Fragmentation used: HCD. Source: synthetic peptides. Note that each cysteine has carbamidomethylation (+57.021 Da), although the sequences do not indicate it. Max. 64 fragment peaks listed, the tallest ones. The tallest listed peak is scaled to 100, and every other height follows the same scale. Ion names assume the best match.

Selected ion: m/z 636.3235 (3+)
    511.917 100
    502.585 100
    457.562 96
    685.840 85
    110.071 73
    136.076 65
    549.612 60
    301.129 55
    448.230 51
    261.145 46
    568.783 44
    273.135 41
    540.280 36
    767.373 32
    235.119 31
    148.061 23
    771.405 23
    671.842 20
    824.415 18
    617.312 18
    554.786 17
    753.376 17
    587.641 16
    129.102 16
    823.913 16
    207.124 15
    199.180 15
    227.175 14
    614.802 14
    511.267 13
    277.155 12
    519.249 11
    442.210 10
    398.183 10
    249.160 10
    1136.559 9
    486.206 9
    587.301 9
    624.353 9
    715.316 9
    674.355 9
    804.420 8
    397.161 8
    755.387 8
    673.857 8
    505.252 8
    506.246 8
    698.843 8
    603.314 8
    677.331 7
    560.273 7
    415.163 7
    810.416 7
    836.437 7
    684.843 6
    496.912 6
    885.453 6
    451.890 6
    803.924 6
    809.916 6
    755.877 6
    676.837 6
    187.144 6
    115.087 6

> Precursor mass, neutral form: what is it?
Neutral mass = 3 × (m/z − 1.00728) = 1905.949 Da.

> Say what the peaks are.
148.061 is y_1 +E | 261.145 is y_2 +L | 674.355 is y_5 +HYL | 771.405 is y_6 +P | 803.924 is y_14^2 | 885.453 is y_15^2 +Y | 301.129 is b_2 +HY | 486.206 is b_4 +NA | 715.316 is b_6 +TQ | 519.249 is b_9^2 +KGH | 1136.559 is b_10 +V | 568.783 is b_10^2 | 617.312 is b_11^2 +P | 685.840 is b_12^2 +H | 767.373 is b_13^2 +Y | 823.913 is b_14^2 +L | 397.161 is b_3-H2O | 442.210 is b_8-NH3^2 | 560.273 is b_10-NH3^2 | 676.837 is b_12-H2O^2 | 677.331 is b_12-NH3^2 | 273.135 is a_2 | 199.180 is int. LL-CO | 207.124 is int. PH-CO | 227.175 is int. LL | 235.119 is int. PH | 249.160 is int. YL-CO | 277.155 is int. YL | 398.183 is int. PHY | 511.267 is int. PHYL | 624.353 is int. PHYLL | 110.071 is Imm-H | 136.076 is Imm-Y | 804.420 is y_14^2 13C | 824.415 is b_14^2 13C

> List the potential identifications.
HYNATQKGHVPHYLLE
Confidence: very strong, 99%
Alternatives: none